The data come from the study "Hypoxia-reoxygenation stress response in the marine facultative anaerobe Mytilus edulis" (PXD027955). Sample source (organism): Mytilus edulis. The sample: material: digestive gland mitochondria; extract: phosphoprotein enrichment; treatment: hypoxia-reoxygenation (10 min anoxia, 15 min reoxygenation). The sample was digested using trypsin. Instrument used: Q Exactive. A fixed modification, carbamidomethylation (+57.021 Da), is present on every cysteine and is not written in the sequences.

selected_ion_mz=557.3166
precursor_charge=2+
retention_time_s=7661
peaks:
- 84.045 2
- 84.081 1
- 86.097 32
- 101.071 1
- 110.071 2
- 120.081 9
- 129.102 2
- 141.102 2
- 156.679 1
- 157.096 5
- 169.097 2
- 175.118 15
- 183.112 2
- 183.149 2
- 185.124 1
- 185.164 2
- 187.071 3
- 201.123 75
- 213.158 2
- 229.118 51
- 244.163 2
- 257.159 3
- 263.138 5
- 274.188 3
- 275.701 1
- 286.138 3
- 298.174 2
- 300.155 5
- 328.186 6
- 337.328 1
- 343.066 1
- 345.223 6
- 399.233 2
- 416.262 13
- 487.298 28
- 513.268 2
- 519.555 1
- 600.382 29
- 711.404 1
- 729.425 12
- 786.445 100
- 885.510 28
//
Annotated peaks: 786.445: y8 | 201.123: a2 | 229.118: b2 | 86.097: L/I immonium | 600.382: y6 | 885.510: y9 | 487.298: y5 | 175.118: y1 | 416.262: y4 | 729.425: y7 | 328.186: b3 | 345.223: y3 | 157.096: int(VG) | 300.155: int(GEL) | 286.138: int(VGE) | 274.188: y2 | 257.159: y2-NH3 | 187.071: int(GE) | 129.102: int(VG-CO) | 84.045: E-H2O immonium | 185.164: int(LV-CO) | 399.233: y4-NH3 | 213.158: int(LV)
Peptide call: DLVGELAAAVR
Match probability: 99%
Monoisotopic mass: 1112.6190 Da
Cleavages seen: 9 of 10
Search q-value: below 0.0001
Order taken from the database: D1-L2